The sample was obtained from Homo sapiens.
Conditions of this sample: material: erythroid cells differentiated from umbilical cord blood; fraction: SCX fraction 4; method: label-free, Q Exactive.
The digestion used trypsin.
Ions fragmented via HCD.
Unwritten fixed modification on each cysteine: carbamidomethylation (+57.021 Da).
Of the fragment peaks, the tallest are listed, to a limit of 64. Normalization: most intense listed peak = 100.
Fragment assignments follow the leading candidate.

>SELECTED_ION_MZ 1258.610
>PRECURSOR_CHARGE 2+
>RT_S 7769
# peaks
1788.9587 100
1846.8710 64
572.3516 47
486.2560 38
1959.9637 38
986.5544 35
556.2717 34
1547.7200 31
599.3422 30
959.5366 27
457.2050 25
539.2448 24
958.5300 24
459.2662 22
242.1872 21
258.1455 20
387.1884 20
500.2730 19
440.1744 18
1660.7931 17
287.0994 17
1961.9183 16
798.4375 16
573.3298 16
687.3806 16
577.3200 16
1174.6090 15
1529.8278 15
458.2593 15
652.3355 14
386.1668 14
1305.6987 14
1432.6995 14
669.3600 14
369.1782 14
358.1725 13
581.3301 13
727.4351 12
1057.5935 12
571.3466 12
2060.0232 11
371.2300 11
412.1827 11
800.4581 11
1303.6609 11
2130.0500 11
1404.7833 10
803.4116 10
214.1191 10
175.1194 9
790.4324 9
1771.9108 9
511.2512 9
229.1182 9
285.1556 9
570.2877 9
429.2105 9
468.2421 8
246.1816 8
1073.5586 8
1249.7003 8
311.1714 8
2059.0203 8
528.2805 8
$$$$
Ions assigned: 175.12 (y1) | 214.12 (int NV) | 229.12 (int ID) | 285.16 (int NVA) | 287.10 (b3) | 358.17 (a4) | 386.17 (b4) | 387.19 (int DSAL) | 429.21 (a5) | 440.17 (b5-NH3) | 457.21 (b5) | 459.27 (y4) | 528.28 (a6) | 539.24 (b6-NH3) | 556.27 (b6) | 572.35 (y5) | 652.34 (y12(2+)) | 669.36 (b7) | 687.38 (y6) | 800.46 (y7) | 958.53 (y9) | 959.54 (y9 isotope) | 1073.56 (y10) | 1174.61 (y11) | 1303.66 (y12) | 1432.70 (y13) | 1547.72 (y14) | 1660.79 (y15) | 1846.87 (y17) | 1959.96 (y18) | 2059.02 (y19) | 2060.02 (y19 isotope) | 2130.05 (y20)
Suggested sequence: GDNVAVIGEIDEETDSALDLGNIR isolated at M+1 - 0.90
Modified residues: none | Molecular formula: C104H171N29O43 | Calculated mass: 2514.2086 Da | Matched intensity: 53% | Measured neutral mass: 2515.205 Da (M+1 peak) | Stretches of unproven order: G1-N3, G8-E9, S16-A17, G21-I23